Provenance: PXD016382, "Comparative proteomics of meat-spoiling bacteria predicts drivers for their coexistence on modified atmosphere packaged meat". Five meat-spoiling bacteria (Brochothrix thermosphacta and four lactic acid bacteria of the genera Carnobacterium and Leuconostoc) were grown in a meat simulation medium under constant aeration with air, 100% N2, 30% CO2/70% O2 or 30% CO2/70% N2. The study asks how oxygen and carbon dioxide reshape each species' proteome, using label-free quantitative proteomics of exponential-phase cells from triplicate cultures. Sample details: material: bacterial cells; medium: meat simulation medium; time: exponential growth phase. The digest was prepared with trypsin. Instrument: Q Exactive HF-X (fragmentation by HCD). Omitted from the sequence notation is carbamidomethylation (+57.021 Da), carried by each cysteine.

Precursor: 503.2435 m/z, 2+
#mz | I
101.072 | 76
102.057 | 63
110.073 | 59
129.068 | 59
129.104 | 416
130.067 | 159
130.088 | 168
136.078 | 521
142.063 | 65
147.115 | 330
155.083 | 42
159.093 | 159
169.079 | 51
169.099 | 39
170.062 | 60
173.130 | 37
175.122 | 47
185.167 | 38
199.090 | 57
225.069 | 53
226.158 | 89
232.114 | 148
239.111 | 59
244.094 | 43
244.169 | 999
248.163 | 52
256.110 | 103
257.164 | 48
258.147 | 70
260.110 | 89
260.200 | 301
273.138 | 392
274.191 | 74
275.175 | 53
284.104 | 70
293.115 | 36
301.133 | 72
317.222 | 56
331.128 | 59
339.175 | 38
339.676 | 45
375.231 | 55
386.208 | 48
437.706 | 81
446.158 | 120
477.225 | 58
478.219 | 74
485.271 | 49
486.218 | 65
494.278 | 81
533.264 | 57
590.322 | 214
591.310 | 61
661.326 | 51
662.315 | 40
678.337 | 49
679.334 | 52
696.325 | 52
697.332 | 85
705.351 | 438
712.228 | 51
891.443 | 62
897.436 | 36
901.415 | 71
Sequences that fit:
1. NWDSQDIK	near certain, 98%
Modified residues: none
Theoretical neutral mass: 1004.4563 Da
Mass error: +16.0 ppm
Share of listed intensity explained: 40%
Bonds covered: 5 of 7
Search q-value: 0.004
Observed mass: 1004.472 Da
Labelled peaks:
m/z 101.072: immonium Q
m/z 129.104: y1-H2O
m/z 130.088: y1-NH3
m/z 147.115: y1
m/z 159.093: immonium W
m/z 260.200: y2
m/z 273.138: a2
m/z 284.104: b2-NH3
m/z 301.133: b2
m/z 331.128: internal DSQ
m/z 375.231: y3
m/z 437.706: y7-NH3 2+
m/z 446.158: internal DSQD
m/z 590.322: y5
m/z 705.351: y6